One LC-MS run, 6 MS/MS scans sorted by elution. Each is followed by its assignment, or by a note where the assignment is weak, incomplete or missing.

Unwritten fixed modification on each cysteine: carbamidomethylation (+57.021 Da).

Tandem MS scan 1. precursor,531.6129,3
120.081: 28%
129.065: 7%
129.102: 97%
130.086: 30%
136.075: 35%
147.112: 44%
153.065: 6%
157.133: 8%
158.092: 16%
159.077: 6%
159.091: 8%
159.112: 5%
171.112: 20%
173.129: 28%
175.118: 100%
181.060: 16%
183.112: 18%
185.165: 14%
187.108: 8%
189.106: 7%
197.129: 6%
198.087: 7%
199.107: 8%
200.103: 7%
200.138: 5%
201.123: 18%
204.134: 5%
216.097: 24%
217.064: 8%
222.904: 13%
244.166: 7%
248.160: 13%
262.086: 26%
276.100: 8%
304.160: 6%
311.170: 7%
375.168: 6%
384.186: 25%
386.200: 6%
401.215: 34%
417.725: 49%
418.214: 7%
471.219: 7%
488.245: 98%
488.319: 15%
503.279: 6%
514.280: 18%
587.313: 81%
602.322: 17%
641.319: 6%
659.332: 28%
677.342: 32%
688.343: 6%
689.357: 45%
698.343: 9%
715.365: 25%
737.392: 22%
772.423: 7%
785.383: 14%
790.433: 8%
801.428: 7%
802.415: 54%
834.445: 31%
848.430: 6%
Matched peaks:
ion	m/z
y_1-NH3	158.092
int SV-CO	159.112
int SI-CO	173.129
y_1	175.118
int SI-H2O	183.112
int SV	187.108
int SQ-H2O	198.087
int SI	201.123
int SQ	216.097
y_2	304.160
y_3-NH3	384.186
b_4-H2O	386.200
y_3	401.215
y_4-NH3	471.219
y_4	488.245
b_5	503.279
y_5	587.313
b_7-H2O	659.332
b_7	677.342
y_6-NH3	698.343
y_6	715.365
b_8-H2O	772.423
y_7-NH3	785.383
b_8	790.433
y_7	802.415
Call: KTSSVSSISQVSPER isolated at M+1, 0.99
Calculated mass: 1590.8213 Da
Bond coverage: 9 of 14
Protein's organism: Mus musculus

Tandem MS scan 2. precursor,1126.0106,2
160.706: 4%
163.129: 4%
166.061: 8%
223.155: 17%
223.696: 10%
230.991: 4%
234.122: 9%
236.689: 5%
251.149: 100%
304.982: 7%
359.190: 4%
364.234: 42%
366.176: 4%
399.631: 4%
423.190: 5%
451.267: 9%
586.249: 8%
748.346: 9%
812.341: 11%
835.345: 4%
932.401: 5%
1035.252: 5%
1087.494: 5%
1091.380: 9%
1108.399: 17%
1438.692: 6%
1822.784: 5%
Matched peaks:
ion	m/z
a_2	223.155
b_2	251.149
y_3-CH4SO	359.190
b_3	364.234
y_3	423.190
b_4	451.267
y_4	586.249
y_6-CH4SO	748.346
y_6	812.341
b_13	1438.692
y_16-CH4SO	1822.784
Call: LHISPSNMTNQNTPEYM(+15.99)EK isolated at M+1, 0.90
Calculated mass: 2249.0093 Da
Bond coverage: 6 of 18
Protein's organism: Mus musculus

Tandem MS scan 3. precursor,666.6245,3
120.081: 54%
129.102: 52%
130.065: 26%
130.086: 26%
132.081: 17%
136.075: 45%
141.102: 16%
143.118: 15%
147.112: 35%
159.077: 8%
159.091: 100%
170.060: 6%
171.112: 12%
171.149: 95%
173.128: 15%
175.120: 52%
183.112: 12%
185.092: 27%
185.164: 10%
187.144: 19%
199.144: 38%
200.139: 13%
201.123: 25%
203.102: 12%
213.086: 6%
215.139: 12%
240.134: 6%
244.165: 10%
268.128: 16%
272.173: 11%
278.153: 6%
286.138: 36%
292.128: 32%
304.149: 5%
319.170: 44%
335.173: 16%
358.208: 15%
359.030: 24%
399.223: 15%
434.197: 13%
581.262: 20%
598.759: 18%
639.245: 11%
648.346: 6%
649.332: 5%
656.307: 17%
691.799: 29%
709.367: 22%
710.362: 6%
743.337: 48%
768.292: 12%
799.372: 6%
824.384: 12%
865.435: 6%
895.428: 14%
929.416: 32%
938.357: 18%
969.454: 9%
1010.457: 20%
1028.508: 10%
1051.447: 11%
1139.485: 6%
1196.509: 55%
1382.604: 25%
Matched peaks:
ion	m/z
F immonium	120.081
y_1-H2O	129.102
y_1-NH3	130.086
y_1	147.112
W immonium	159.091
y_2	278.153
int SFG	292.128
y_3	335.173
b_6	639.245
y_6	656.307
y_7	743.337
b_7	768.292
y_8	929.416
b_9-H2O	938.357
b_10-H2O	1051.447
Call: SNHN(+0.98)GQETSLWSSSFGMK, 0.70; alternatively SN(+0.98)HNGQETSLWSSSFGMK, 0.15
Protein's organism: Mus musculus

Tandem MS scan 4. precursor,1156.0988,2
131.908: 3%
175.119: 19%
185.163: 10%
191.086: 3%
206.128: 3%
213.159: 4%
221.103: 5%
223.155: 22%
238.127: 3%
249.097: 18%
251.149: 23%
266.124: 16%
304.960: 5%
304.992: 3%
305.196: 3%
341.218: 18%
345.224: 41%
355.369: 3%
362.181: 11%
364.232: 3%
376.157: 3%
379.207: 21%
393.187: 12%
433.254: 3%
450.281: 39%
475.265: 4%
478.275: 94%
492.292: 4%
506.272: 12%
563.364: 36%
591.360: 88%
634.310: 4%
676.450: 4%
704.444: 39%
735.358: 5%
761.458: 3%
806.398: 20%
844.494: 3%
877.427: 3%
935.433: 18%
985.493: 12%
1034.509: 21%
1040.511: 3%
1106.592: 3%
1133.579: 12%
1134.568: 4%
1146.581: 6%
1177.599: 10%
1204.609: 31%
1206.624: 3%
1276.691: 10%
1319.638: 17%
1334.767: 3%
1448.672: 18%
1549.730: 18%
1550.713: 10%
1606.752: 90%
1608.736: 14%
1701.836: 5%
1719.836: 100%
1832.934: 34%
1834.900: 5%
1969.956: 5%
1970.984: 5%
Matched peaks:
ion	m/z
y_1	175.119
a_2	185.163
b_2	213.159
int HI-CO	223.155
int QH-CO	238.127
int HI	251.149
int QH	266.124
b_3	341.218
y_3	345.224
int HIL	364.232
int QHI	379.207
a_4	450.281
b_4	478.275
int QHIL	492.292
a_5	563.364
b_5	591.360
y_6	634.310
a_6	676.450
b_6	704.444
y_7	735.358
b_7	761.458
y_8	806.398
b_8-H2O	844.494
y_9	935.433
y_19++	985.493
y_10	1034.509
y_20-H2O++	1040.511
b_10	1106.592
y_11	1133.579
prec-H2O++	1146.581
y_12	1204.609
b_12	1276.691
y_13	1319.638
y_14	1448.672
y_15	1549.730
y_16	1606.752
y_17-H2O	1701.836
y_17	1719.836
y_18	1832.934
y_19	1969.956
Call: LVQHILGTEDAVVEATSSDAVR isolated at M+1, 0.99
Calculated mass: 2309.1863 Da
Bond coverage: 17 of 21
Protein's organism: Mus musculus

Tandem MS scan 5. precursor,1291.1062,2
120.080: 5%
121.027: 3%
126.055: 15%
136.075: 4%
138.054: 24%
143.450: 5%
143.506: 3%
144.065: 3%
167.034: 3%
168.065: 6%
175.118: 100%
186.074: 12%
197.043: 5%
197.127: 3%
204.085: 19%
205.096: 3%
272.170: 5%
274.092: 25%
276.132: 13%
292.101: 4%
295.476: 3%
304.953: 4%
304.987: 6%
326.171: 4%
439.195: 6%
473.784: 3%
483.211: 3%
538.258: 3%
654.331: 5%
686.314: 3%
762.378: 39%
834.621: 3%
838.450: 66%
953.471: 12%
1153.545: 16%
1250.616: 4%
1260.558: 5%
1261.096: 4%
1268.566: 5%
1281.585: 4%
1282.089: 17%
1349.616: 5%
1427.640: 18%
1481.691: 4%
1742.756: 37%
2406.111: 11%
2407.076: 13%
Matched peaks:
ion	m/z
F immonium	120.080
Y immonium	136.075
y_1	175.118
b_2	205.096
b_3	276.132
b_4	439.195
b_5	538.258
y_5	654.331
y_13++	762.378
y_7	838.450
y_8	953.471
y_10	1153.545
y_11	1268.566
prec-H2O++	1281.585
prec-NH3++	1282.089
b_12	1427.640
b_15	1742.756
b_21	2406.111
Call: GFAYVQFEDVRDAEDALHNLDR isolated at M+1, 0.99
Calculated mass: 2579.2041 Da
Bond coverage: 11 of 21
Protein's organism: Mus musculus

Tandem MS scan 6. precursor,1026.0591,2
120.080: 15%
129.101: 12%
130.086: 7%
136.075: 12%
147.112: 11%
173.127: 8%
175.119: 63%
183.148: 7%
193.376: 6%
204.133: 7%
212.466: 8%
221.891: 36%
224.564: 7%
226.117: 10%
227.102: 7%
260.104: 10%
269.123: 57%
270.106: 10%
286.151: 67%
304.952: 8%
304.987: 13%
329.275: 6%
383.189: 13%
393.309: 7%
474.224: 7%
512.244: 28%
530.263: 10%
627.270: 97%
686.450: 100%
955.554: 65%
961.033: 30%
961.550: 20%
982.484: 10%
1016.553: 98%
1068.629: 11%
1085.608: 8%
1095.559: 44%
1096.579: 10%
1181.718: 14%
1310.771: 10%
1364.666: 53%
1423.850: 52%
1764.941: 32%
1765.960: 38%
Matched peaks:
ion	m/z
y_1	175.119
int PE	227.102
b_2-NH3	269.123
int PGD	270.106
b_2	286.151
int LPGD	383.189
b_4	512.244
b_5	627.270
y_6	686.450
y_9	955.554
y_17++	961.033
b_8	982.484
prec-H2O++	1016.553
y_10	1068.629
b_9	1095.559
y_11	1181.718
y_12	1310.771
b_12	1364.666
y_13	1423.850
y_16	1764.941
Call: ERPEDLELLPGDLLVVSR isolated at M+1, 0.99
Calculated mass: 2049.1106 Da
Bond coverage: 10 of 17
Protein's organism: Mus musculus

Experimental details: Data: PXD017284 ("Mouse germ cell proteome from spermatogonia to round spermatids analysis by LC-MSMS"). The biological material was derived from Mus musculus. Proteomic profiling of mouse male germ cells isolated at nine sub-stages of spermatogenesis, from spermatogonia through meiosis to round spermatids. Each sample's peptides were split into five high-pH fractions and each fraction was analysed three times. Sample conditions: material: male germ cells; fraction: fraction 2. Peptides were generated by digestion with trypsin. Fragmentation by HCD; spectra measured on Q Exactive HF.